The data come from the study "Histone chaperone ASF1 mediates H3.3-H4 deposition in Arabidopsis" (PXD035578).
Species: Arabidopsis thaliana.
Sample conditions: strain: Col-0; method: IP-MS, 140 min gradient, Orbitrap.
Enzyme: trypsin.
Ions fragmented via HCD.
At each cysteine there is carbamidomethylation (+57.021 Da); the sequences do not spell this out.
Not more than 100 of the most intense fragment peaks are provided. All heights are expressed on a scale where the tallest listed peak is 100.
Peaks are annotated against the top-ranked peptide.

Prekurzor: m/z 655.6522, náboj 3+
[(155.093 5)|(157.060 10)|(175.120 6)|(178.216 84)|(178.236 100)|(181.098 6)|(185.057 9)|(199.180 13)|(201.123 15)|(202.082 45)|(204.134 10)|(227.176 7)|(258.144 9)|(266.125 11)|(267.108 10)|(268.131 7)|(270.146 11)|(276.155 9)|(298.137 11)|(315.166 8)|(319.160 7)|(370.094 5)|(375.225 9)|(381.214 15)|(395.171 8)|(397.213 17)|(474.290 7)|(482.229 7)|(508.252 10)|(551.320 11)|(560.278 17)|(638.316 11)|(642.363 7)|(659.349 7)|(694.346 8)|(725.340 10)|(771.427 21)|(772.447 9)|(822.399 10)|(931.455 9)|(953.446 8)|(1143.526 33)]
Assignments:
276.155,y2+ +EK
375.225,y3+ +V
474.290,y4+ +V
771.427,y7+ +PAE
931.455,y8+ +C
1143.526,y10+ +PD
202.082,b2+ +SN
315.166,b3+ +I
694.346,b6+ +LEH
822.399,b7+ +Q
258.144,y2-H2O+
185.057,b2-NH3+
298.137,b3-NH3+
508.252,int. LEHQ
Possible peptides:
1. SNILEHQPDCPAEVVEK, probability 99%
Chemical formula: C83H133N23O30S
Error: +1.9 ppm
Matched intensity: 31%
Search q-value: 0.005
Precursor neutral mass: 1963.935 Da